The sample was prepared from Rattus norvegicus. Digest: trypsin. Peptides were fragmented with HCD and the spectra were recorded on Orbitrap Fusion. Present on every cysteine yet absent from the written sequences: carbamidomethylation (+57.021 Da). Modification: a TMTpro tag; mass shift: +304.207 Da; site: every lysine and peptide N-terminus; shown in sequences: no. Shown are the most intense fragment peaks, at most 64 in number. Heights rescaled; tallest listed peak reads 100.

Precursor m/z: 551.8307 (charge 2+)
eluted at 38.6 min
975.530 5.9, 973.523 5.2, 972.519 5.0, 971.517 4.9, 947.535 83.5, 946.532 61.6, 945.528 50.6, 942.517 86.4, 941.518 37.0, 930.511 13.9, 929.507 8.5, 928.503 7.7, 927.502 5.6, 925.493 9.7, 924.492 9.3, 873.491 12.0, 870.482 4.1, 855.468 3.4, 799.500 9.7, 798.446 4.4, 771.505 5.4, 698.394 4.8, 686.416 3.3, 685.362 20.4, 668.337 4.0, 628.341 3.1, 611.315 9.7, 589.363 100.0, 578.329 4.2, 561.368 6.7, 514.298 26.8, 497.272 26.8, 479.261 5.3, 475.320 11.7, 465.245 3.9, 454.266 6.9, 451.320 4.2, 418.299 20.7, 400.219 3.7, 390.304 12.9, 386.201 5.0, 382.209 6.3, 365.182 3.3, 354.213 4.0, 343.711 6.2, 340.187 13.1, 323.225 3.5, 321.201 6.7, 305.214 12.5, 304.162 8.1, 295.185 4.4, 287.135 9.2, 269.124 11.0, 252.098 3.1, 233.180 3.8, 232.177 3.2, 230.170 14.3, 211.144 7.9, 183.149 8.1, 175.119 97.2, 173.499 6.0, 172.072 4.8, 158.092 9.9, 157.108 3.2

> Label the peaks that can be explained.
175.119 -> y(1) +R, 304.162 -> y(2) +E, 514.298 -> y(4) +PL, 628.341 -> y(5) +N, 685.362 -> y(6) +G, 418.299 -> b(1) +I, 475.320 -> b(2) +G, 589.363 -> b(3) +N, 686.416 -> b(4) +P, 799.500 -> b(5) +L, 157.108 -> y(1)-18, 158.092 -> y(1)-17, 287.135 -> y(2)-17, 400.219 -> y(3)-17, 497.272 -> y(4)-17, 611.315 -> y(5)-17, 668.337 -> y(6)-17, 390.304 -> a(1), 561.368 -> a(3), 771.505 -> a(5), 269.124 -> int(GNP), 340.187 -> int(PLE), 382.209 -> int(GNPL), 305.214 -> whole tag

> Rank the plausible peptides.
IGNPLER
P(correct): 0.99